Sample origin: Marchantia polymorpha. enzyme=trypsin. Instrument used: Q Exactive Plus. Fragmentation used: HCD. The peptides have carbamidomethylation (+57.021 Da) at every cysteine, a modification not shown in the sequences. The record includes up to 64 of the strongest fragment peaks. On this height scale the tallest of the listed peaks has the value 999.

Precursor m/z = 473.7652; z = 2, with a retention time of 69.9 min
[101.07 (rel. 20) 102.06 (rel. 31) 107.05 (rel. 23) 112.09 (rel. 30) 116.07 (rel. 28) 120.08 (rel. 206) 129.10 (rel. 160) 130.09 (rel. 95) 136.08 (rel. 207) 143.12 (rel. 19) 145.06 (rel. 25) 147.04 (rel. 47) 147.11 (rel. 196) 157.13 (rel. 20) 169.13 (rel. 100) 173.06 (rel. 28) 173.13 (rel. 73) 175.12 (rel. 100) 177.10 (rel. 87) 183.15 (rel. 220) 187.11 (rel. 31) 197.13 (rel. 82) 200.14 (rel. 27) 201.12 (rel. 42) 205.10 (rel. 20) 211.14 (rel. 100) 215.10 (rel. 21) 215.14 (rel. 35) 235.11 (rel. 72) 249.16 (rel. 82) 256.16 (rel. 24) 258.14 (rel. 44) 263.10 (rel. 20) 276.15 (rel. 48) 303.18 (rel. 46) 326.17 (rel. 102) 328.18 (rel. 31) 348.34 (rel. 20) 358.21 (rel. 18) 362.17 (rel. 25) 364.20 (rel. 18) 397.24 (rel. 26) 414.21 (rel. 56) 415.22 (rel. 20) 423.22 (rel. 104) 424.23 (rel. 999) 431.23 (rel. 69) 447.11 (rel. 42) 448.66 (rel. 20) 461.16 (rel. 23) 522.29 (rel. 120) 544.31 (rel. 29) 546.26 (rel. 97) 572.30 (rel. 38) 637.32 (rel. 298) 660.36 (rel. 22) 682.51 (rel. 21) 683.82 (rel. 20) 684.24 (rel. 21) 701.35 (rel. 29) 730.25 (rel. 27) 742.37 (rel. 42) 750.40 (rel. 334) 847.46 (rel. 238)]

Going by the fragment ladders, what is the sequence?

The precursor ion (m/z 473.7652, charge 2+) has a neutral mass of 945.516 Da.

y ladder (C-terminus first), start = water + proton (19.018):
y1 147.11: +128.09 = K
y2 276.15: +129.04 = E
y3 423.22: +147.07 = F
y4 522.29: +99.07 = V
y5 637.32: +115.03 = D
y6 750.40: +113.08 = L/I
y7 847.46: +97.06 = P
Last y ion to whole peptide (MH+): 99.06 = V

VPLDVFEK is the matched peptide, and its calculated mass is 945.517 Da. The ladders do not distinguish L from I.

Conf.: 0.99
Matched peaks: {"147.11": "y1", "276.15": "y2", "423.22": "y3", "522.29": "y4", "637.32": "y5", "750.40": "y6", "847.46": "y7", "424.23": "y7^2", "197.13": "b2", "129.10": "y1-H2O", "130.09": "y1-NH3", "258.14": "y2-H2O", "169.13": "a2", "183.15": "PL-CO internal", "187.11": "DV-CO internal", "211.14": "PL internal", "215.10": "DV internal", "326.17": "PLD internal", "328.18": "LDV internal", "362.17": "DVF internal", "572.30": "PLDVF internal", "701.35": "PLDVFE internal", "102.06": "imm E", "120.08": "imm F"}